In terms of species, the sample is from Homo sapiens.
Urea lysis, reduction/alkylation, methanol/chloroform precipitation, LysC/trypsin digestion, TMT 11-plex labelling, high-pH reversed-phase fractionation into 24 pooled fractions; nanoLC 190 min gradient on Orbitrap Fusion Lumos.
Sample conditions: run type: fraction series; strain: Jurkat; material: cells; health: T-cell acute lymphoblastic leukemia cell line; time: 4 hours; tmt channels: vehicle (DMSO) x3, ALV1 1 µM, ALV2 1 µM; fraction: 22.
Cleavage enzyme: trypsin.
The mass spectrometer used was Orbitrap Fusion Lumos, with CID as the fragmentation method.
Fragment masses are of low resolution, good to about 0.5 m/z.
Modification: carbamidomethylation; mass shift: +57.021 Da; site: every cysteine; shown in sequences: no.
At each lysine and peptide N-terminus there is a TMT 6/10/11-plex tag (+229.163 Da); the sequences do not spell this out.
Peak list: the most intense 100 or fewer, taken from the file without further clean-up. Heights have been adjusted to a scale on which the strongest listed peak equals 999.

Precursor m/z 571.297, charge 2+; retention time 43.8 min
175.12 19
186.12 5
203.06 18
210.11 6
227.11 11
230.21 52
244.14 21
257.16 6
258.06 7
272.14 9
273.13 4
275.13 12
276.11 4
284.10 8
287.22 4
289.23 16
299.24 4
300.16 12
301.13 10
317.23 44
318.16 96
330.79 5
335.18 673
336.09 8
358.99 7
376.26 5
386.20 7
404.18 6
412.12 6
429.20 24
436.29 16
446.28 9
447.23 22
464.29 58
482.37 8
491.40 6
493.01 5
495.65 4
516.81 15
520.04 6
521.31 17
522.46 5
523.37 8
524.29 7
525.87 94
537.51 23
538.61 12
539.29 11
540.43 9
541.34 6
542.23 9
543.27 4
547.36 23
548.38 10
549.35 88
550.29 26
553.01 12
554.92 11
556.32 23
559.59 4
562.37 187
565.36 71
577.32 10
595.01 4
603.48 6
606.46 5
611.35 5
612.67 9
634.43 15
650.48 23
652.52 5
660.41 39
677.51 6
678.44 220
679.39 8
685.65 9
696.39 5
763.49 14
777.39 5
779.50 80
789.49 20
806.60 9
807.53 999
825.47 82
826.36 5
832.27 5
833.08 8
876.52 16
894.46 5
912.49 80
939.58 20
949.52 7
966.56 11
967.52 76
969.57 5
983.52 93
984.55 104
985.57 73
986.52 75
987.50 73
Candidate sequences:
* SFTIECR, 0.99
Modifications: only the fixed ones
Cleavages seen: 4 of 6
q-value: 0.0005
Measured neutral mass: 1140.579 Da
Residues the ladder does not order: F2-T3, I4-E5
Annotation:
317.23 b(1)
318.16 y(2)-NH3
335.18 y(2)
447.23 y(3)-NH3
547.36 b(3)-H2O
548.38 b(3)-H2O 13C
562.37 p-H2O++
565.36 b(3)
650.48 a(4)
678.44 b(4) or y(5)
779.50 a(5)
789.49 b(5)-H2O
807.53 b(5)
825.47 y(6)
826.36 y(6) 13C
967.52 b(6)